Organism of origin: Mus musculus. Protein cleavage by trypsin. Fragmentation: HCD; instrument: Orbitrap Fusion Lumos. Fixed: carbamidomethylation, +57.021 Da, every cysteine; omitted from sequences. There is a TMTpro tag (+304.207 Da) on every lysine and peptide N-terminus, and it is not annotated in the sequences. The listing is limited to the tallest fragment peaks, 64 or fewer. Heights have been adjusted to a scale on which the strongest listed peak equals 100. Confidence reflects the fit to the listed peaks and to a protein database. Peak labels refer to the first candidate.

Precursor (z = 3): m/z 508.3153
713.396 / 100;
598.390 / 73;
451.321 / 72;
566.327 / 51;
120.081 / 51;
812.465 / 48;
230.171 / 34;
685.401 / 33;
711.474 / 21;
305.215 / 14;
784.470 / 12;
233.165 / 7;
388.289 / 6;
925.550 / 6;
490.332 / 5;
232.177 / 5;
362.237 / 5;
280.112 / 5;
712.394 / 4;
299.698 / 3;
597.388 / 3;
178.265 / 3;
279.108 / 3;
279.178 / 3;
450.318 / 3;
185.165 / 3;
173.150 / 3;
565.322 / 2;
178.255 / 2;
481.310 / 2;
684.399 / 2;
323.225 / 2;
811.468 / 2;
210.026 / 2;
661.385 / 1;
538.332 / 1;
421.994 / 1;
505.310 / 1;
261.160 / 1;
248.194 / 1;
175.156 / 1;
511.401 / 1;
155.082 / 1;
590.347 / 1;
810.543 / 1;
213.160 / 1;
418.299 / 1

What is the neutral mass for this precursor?
The calculation (m/z − 1.00728) × 3 returns 1521.924 Da.

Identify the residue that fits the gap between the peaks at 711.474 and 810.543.
gap=99.069; residue=valine (V); residue mass=99.068

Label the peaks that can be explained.
- 451.321: y1 +K
- 598.390: y2 +F
- 299.698: y2^2
- 711.474: y3 +L
- 810.543: y4 +V
- 362.237: b1 +G
- 566.327: b3 +FG
- 713.396: b4 +F
- 812.465: b5 +V
- 925.550: b6 +L
- 481.310: a2
- 538.332: a3
- 685.401: a4
- 784.470: a5
- 185.165: internal-VL-28
- 213.160: internal-VL
- 233.165: internal-LF-28
- 261.160: internal-LF
- 120.081: immonium F
- 305.215: intact tag

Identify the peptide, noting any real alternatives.
GFGFVLFK
Posterior probability: 0.99

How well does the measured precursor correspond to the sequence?
Calculated m/z: 508.3141; error: +2.4 ppm.

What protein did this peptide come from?
Heterogeneous nuclear ribonucleoprotein D-like (Hnrnpdl, Q9Z130), residues 71 to 78; the same sequence is also encoded elsewhere (other genes: 2).

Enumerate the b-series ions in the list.
b1, b3, b4, b5 and b6.

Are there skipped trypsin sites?
It has none.